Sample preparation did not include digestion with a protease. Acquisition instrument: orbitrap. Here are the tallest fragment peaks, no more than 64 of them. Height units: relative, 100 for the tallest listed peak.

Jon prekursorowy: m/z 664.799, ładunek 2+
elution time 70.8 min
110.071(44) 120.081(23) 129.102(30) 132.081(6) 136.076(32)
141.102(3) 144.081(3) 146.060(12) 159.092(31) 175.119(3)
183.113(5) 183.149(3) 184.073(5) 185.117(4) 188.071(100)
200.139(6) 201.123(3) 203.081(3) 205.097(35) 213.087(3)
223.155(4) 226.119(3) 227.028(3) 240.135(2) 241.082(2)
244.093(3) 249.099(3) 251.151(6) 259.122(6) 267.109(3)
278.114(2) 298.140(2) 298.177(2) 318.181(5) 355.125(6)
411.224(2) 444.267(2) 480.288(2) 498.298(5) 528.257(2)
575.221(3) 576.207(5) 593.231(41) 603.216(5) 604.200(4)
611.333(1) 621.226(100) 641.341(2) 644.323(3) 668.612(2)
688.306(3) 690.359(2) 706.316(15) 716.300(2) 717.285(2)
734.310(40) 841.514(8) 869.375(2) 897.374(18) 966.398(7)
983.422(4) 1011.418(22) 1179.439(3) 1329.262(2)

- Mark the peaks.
  b5 at 621.226 | imm. H at 110.071 | a5 at 593.231 | b6 at 734.310 | y1 at 205.097 | imm. Y at 136.076 | imm. W at 159.092 | b8 at 1011.418 | b7 at 897.374 | a6 at 706.316 | internal HI at 251.151 | b3 at 355.125 | y2 at 318.181 | b5-H2O at 603.216 | b5-NH3 at 604.200 | a8 at 983.422 | internal HI-CO at 223.155 | internal EH at 267.109 | a2 at 213.087 | internal EN at 244.093 | internal EH-H2O at 249.099 | b6-H2O at 716.300 | b2 at 241.082 | a7 at 869.375 | internal YN at 278.114 | internal HIYN at 528.257 | b6-NH3 at 717.285

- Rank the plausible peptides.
  [Gln->pyro-Glu]-QENEHIYNLW (prob. 99%)

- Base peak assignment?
  That peak, m/z 621.226, is b5: the first 5 residues (QENEH), charge 1+.

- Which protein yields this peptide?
  PAT complex subunit CCDC47 (CCDC47, Q96A33), residues 199 to 208.

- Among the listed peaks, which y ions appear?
  y1 and y2.